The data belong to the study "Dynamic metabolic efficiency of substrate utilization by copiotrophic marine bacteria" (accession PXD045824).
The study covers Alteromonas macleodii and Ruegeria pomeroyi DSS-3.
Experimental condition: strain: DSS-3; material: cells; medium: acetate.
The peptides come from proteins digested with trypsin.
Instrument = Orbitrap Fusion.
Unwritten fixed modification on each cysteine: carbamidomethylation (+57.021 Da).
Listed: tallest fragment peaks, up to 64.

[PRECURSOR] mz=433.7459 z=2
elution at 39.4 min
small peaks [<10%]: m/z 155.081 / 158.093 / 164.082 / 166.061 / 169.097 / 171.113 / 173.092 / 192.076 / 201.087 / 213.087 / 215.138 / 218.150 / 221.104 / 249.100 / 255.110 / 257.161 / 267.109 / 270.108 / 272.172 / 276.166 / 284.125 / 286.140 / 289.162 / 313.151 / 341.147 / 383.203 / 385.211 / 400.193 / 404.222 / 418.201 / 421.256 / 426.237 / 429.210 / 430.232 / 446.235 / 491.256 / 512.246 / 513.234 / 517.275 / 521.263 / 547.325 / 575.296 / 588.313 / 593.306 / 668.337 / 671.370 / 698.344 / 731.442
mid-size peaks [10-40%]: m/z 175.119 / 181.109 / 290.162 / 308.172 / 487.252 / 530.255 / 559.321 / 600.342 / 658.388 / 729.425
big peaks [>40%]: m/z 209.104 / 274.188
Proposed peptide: HAVIGDVR (confidence 0.99)
Modified residues: none
Elemental formula: C37H63N13O11
Theoretical neutral mass: 865.4770 Da
Explained intensity: 70%
From protein: Taurine--pyruvate aminotransferase (tpa, Q5LVM7)
Observed mass: 865.477 Da
Order taken from the database: G5-D6
Fragment assignments: y1-NH3 = 158.093, int. AV = 171.113, y1 = 175.119, a2 = 181.109, b2 = 209.104, y2-NH3 = 257.161, y2 = 274.188, int. IGD = 286.140, b3-H2O = 290.162, b3 = 308.172, int. VIGD = 385.211, b4 = 421.256, y4-NH3 = 429.210, y4 = 446.235, y5 = 559.321, b6-H2O = 575.296, b6 = 593.306, y6 = 658.388, y7 = 729.425
Further peaks fit a co-eluting peptide: KNGTEPALGPDAK (3+), giving y2 = 218.150, y4 = 430.232, y5 = 487.252, b5 = 530.255, y7 = 671.370, b7 = 698.344